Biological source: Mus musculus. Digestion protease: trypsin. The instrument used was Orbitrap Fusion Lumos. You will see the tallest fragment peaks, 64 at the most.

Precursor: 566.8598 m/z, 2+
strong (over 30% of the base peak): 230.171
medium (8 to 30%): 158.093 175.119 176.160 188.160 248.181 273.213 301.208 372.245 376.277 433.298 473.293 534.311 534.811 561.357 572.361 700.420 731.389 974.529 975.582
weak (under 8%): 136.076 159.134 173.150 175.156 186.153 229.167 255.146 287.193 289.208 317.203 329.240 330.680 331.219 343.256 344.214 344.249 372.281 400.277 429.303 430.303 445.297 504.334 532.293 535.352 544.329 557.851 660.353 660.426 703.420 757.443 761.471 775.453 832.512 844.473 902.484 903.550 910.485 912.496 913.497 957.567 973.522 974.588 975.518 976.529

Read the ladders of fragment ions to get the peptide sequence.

The precursor appears at m/z 566.8598 with charge 2+; its neutral mass is 1131.705 Da.

y series read C-terminus first; origin at water plus a proton (19.018):
y1 376.277: +357.259 = K(+229.16)
y2 433.298: +57.021 = G
y3 561.357: +128.059 = Q
y4 660.426: +99.069 = V
y5 761.471: +101.045 = T
y6 832.512: +71.041 = A
From: last y ion; to: whole peptide (MH+); difference: 300.20 = A with the terminal +229.16

The b ions, taken from the N-terminus, build up from a proton (1.007):
b1 301.208: +300.201 = A with the terminal +229.16
b2 372.245: +71.037 = A
b3 473.293: +101.048 = T
b4 572.361: +99.068 = V
b5 700.420: +128.059 = Q
b6 757.443: +57.023 = G
From the last b ion to the whole peptide (MH+ - H2O): 357.26 = K(+229.16)

The match is the peptide (tmt)-AATVQGK(tmt). Its calculated mass is 1131.702 Da.

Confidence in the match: very strong
Marked peaks: 230.171 = intact tag; 376.277 = y1; 301.208 = b1; 433.298 = y2; 561.357 = y3; 473.293 = b3; 372.245 = b2; 700.420 = b5; 273.213 = a1; 572.361 = b4; 832.512 = y6; 761.471 = y5; 660.426 = y4; 544.329 = y3-NH3; 757.443 = b6; 557.851 = parent-H2O^2+; 445.297 = a3; 344.249 = a2